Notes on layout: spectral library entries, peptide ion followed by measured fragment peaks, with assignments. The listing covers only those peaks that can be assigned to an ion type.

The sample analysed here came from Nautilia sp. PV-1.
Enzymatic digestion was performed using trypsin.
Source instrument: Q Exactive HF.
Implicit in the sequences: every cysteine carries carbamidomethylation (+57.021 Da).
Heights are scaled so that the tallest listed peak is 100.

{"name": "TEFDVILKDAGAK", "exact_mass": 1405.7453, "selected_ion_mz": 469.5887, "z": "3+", "peaks": {"102.055": [8, "immonium E"], "120.081": [95, "immonium F"], "129.102": [79, "y1-H2O"], "130.086": [44, "y1-NH3"], "147.113": [82, "y1"], "201.123": [9, "y2-NH3"], "203.103": [100, "a2"], "231.097": [38, "b2"], "235.107": [87, "internal FD-CO"], "258.144": [13, "y3-NH3"], "263.102": [76, "internal FD"], "275.170": [9, "y3"], "346.208": [53, "y4"], "357.213": [14, "internal LKD"], "362.171": [44, "internal FDV"], "443.225": [13, "y5-H2O"], "461.234": [61, "y5"], "588.832": [17, "y11^2"], "589.331": [38, "y6"], "702.414": [48, "y7"], "815.495": [15, "y8"]}}
Match confidence: very strong

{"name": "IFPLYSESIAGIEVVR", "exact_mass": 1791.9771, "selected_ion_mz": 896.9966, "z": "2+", "peaks": {"120.081": [12, "immonium F"], "136.076": [8, "immonium Y"], "175.119": [12, "y1"], "183.149": [61, "internal PL-CO"], "211.144": [62, "internal PL"], "233.165": [27, "a2"], "245.127": [3, "internal FP"], "251.103": [4, "internal YS"], "261.159": [26, "b2"], "274.186": [3, "y2"], "277.155": [3, "internal LY"], "358.212": [16, "b3"], "373.255": [9, "y3"], "374.206": [36, "internal PLY"], "461.238": [9, "internal PLYS"], "471.296": [3, "b4"], "502.297": [14, "y4"], "590.282": [12, "internal PLYSE"], "615.384": [8, "y5"], "634.359": [5, "b5"], "672.402": [54, "y6"], "677.313": [8, "internal PLYSES"], "743.439": [63, "y7"], "757.913": [9, "y14-H2O^2"], "766.919": [29, "y14^2"], "840.449": [5, "y15^2"], "856.522": [26, "y8"], "943.555": [59, "y9"], "1072.594": [34, "y10"], "1141.621": [5, "y11-H2O"], "1159.630": [100, "y11"], "1304.682": [4, "y12-H2O"], "1322.693": [90, "y12"], "1435.777": [18, "y13"], "1532.829": [42, "y14"]}}
Match confidence: very strong